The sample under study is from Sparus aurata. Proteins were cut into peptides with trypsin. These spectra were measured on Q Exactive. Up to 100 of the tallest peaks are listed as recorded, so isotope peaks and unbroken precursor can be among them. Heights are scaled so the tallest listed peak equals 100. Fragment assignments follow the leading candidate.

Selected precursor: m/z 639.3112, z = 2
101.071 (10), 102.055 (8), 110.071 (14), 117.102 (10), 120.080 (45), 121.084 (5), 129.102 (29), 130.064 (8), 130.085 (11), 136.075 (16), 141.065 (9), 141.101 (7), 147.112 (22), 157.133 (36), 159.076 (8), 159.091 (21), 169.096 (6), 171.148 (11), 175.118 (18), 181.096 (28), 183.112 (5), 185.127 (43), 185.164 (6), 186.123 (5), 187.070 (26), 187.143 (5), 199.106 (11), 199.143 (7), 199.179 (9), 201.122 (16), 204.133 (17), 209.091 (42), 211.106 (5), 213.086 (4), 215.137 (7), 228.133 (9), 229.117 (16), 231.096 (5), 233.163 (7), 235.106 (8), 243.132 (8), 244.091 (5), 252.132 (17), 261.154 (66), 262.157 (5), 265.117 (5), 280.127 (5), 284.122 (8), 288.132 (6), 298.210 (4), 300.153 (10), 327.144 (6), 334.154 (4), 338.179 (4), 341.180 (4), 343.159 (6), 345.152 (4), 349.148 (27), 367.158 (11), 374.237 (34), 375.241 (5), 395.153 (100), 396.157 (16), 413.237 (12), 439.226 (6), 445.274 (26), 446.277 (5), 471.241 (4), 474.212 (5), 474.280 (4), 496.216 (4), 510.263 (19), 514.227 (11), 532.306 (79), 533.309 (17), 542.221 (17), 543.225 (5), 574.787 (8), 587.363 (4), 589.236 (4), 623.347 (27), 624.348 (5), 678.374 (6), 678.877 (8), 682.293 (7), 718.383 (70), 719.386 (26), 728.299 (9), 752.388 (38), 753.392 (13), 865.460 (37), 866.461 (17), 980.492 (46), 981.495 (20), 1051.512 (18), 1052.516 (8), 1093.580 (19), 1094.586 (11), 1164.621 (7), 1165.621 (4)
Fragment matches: a1 (102.055) | immonium F (120.080) | immonium F isotope (121.084) | y1-H2O (129.102) | y1-NH3 (130.085) | int. SA-H2O (141.065) | int. PA-CO (141.101) | y1 (147.112) | int. SA (159.076) | immonium W (159.091) | int. PA (169.096) | y2-H2O (186.123) | int. AD (187.070) | a2 (199.106) | y2 (204.133) | b2-H2O (209.091) | int. LGG (228.133) | y3 (261.154) | y3 isotope (262.157) | b3-H2O (280.127) | int. PAD (284.122) | int. WSA-H2O (327.144) | int. FW (334.154) | int. WSA (345.152) | y4 (374.237) | y4 isotope (375.241) | b4-H2O (395.153) | b4-H2O isotope (396.157) | y5 (445.274) | y5 isotope (446.277) | y6 (532.306) | y6 isotope (533.309) | b5-H2O (542.221) | b5-H2O isotope (543.225) | y11 2+ (574.787) | y7 (718.383) | y7 isotope (719.386) | b6-H2O (728.299) | y10 (1051.512) | y10 isotope (1052.516)
Proposed peptide: EPADFWSALGGK (confidence 0.99)
Calculated monoisotopic mass: 1276.6088 Da | Precursor error: -0.7 ppm | Share of listed intensity explained: 52% | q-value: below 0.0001 | From protein: Scinderin like b (scinlb, A0A671XT38) | Residues: 637-648 | Measured neutral mass: 1276.608 Da
Looks chimeric with: LALDLEIATYR (2+, m/z 639.36): y1 (175.118) | b2 (185.127) | b3 (298.210) | y2 (338.179) | b4 (413.237) | y3 (439.226) | y4 (510.263) | y5 (623.347) | y6 (752.388) | y8 (980.492) | y9 (1093.580) | y10 (1164.621)